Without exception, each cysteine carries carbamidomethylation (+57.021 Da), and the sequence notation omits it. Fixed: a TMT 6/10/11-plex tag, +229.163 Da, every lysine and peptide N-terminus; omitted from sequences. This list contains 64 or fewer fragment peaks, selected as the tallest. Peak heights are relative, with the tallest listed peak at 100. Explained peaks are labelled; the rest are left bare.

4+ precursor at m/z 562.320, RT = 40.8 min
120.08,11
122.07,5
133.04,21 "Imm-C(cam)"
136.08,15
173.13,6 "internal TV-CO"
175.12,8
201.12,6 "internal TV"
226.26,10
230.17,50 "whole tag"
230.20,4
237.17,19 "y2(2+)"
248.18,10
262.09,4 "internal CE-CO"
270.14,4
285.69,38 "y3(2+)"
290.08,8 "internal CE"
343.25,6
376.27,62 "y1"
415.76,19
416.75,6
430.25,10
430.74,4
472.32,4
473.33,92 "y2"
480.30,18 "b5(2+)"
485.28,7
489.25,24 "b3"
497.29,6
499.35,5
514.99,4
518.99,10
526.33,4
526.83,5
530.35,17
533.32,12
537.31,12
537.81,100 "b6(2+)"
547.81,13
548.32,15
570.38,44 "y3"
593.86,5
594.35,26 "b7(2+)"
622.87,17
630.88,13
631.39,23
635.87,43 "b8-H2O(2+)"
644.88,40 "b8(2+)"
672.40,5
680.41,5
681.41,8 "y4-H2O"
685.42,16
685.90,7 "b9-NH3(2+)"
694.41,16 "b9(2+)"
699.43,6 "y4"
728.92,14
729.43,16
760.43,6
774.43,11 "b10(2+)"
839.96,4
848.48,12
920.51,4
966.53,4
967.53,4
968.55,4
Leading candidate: GSDIKDITVCEPPK (possible, 50%); or GSDIKDLTVCEPPK (possible, 50%)
Precursor neutral mass: 2245.251 Da

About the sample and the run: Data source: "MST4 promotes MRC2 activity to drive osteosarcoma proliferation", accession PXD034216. The sample was obtained from Homo sapiens. Recorded for this sample: strain: SaOS-2; material: osteosarcoma cells; tmt mix: MST4 overexpression and empty vector control, three replicates each. The proteins underwent trypsin digestion. Instrument: Orbitrap Fusion (fragmentation by HCD).